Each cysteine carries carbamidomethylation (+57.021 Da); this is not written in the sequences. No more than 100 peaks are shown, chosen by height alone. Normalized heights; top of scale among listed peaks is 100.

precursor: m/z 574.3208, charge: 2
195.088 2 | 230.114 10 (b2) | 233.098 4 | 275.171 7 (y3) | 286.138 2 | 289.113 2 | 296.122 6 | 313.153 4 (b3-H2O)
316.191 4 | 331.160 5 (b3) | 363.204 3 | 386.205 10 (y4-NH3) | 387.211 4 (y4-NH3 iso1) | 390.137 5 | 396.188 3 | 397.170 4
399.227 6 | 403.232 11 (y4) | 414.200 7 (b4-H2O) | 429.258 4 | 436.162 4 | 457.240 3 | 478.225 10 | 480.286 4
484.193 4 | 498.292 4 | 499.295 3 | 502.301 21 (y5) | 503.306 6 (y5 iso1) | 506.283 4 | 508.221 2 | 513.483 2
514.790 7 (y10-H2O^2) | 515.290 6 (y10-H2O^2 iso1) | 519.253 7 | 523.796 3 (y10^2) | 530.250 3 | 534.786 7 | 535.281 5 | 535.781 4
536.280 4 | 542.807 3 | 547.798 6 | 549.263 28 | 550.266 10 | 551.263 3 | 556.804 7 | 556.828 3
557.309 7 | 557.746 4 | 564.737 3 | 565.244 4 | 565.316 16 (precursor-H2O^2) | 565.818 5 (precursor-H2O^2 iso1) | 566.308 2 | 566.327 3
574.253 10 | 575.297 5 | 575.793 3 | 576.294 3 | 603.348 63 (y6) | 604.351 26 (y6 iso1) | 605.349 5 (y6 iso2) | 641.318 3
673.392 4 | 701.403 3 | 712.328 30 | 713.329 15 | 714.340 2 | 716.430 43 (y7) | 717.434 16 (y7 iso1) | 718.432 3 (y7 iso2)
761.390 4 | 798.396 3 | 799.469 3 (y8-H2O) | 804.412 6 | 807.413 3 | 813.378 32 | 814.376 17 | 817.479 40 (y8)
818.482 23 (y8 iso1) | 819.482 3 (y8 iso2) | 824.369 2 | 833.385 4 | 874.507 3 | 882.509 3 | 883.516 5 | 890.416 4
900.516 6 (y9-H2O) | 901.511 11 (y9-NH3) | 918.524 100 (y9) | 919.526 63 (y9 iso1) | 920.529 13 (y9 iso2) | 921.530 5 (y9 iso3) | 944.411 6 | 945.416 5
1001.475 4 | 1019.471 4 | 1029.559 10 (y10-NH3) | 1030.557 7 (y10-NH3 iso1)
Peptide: TQTTITVQGAK (0.99)
Modifications: none | Molecular formula: C48H86N14O18 | Matched intensity: 60% | Cleavages seen: 8 of 10 | Precursor neutral mass: 1146.627 Da | Residues whose order the peaks leave open: G9-K11

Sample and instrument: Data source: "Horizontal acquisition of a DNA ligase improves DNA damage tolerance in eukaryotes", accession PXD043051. Organism of origin: Adineta vaga. Conditions of this sample: material: whole animal soluble protein extract. The proteins underwent trypsin digestion. Instrument of acquisition: timsTOF Pro.